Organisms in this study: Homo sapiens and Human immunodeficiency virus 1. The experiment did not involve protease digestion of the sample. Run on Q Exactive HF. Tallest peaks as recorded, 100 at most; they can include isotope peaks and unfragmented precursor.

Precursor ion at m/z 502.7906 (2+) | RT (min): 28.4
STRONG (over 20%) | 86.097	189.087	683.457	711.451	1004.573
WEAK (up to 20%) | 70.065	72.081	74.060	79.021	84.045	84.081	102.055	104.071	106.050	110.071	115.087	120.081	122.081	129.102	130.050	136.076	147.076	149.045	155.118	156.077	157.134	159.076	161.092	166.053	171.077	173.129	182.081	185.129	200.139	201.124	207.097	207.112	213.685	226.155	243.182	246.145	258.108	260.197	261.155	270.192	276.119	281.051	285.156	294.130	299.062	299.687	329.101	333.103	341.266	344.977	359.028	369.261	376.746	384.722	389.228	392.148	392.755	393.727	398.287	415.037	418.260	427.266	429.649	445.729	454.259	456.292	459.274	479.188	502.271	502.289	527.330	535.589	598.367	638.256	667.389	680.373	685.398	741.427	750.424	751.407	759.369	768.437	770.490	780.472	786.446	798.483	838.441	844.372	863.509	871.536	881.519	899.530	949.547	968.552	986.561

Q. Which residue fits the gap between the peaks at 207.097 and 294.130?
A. A residue mass of 87.032, that of serine (S), matches the observed gap of 87.033.

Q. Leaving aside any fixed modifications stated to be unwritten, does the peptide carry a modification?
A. No, none to report.

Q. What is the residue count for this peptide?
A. The peptide has 9 residues.

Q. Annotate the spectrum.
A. 74.06 = immonium T, 84.05 = immonium E-H2O, 84.08 = immonium K-NH3, 86.10 = immonium L/I, 102.06 = immonium E, 106.05 = y1, 189.09 = y2-H2O, 207.10 = y2, 270.19 = b2, 276.12 = y3-H2O, 294.13 = y3, 299.69 = b5²⁺, 398.29 = b3, 527.33 = b4, 598.37 = b5, 683.46 = a6, 711.45 = b6, 770.49 = a7, 780.47 = b7-H2O, 798.48 = b7, 871.54 = a8, 881.52 = b8-H2O, 899.53 = b8, 1004.57 = prec

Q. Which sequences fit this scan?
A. RLKEAISTS
Assignment confidence: secure

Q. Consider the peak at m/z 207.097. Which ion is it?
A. The ion observed at m/z 207.097 is y2. It represents the last 2 residues (TS), charge 1+.